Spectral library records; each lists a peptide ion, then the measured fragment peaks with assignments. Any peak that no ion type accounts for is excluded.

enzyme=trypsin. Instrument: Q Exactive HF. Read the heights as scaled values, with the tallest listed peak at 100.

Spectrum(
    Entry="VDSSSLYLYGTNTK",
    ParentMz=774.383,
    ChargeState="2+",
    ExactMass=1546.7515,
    peak_list=[(129.102, 100, "y1-H2O"), (130.086, 21, "y1-NH3"), (136.076, 80, "Imm-Y"), (147.112, 44, "y1"), (187.107, 38, "a2"), (215.102, 69, "b2"), (248.160, 27, "y2"), (284.124, 22, "b3-H2O"), (302.133, 18, "b3"), (362.203, 26, "y3"), (374.169, 19, "GTNT internal"), (463.250, 21, "y4"), (520.273, 85, "y5"), (683.335, 81, "y6"), (796.421, 53, "y7"), (959.483, 49, "y8")]
)
Confidence in the match: 99%